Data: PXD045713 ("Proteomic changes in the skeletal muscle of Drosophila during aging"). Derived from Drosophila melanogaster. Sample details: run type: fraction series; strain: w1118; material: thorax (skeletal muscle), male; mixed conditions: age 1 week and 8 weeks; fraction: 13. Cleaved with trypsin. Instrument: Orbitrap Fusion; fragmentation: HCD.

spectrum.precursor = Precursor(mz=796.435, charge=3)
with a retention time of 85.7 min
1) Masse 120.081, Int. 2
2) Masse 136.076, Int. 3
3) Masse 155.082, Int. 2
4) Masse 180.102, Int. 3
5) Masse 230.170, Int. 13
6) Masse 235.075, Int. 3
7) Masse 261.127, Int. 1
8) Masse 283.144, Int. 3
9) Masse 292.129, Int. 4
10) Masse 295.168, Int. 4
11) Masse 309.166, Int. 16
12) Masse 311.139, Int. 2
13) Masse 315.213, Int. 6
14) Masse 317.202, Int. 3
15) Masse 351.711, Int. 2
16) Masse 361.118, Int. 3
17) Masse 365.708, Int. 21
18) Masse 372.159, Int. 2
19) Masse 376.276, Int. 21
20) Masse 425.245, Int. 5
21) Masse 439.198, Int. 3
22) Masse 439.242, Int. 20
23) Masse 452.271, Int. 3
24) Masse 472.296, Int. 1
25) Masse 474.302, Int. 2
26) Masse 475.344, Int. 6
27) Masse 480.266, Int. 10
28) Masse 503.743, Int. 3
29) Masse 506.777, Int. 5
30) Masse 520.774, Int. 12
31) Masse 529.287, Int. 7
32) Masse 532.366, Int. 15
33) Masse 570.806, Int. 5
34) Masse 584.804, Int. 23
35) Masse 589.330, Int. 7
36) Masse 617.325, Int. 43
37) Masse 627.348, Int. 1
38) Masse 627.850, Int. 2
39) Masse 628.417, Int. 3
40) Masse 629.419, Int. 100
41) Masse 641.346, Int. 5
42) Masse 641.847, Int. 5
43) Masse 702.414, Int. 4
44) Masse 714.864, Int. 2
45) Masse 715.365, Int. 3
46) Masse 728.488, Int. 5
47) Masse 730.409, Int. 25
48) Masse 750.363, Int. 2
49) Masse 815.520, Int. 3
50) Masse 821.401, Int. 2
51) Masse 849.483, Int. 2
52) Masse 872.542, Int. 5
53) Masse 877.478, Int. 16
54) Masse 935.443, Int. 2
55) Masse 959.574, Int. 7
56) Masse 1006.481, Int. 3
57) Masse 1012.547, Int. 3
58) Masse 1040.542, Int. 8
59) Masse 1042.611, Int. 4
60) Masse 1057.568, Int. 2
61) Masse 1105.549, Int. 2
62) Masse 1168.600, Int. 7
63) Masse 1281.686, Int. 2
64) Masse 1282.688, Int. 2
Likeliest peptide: (+229.16)-SYHIFYQIM(+15.99)SGSVPGVK(+229.16)
Match probability: 99%
Modified residues: a TMT 6/10/11-plex tag on the N-terminus, oxidation on M9 and a TMT 6/10/11-plex tag on K17
Explained intensity: 89%
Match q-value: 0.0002
Precursor neutral mass: 2386.283 Da
Labelled peaks: immonium F at 120.081; immonium Y at 136.076; int(PG) at 155.082; intact tag at 230.170; int(M(+15.99)S) at 235.075; int(IM(+15.99)) at 261.127; int(FY-CO) at 283.144; int(YQ) at 292.129; b3++ at 309.166; int(FY) at 311.139; y4++ at 315.213; b1 at 317.202; b4++ at 365.708; y1 at 376.276; int(FYQ) at 439.198; b5++ at 439.242; a2 at 452.271; y2 at 475.344; b2 at 480.266; b6++ at 520.774; y3 at 532.366; b7++ at 584.804; a3 at 589.330; b3 at 617.325; y4 at 629.419; b8++ at 641.346; b8++ isotope at 641.847; a4 at 702.414; b9++ at 714.864; b9++ isotope at 715.365; y5 at 728.488; b4 at 730.409; y6 at 815.520; b12-H2O++ at 821.401; a5 at 849.483; y7 at 872.542; b5 at 877.478; y8 at 959.574; a6 at 1012.547; b6 at 1040.542; y9-CH4SO at 1042.611; b7 at 1168.600; b8 at 1281.686; b8 isotope at 1282.688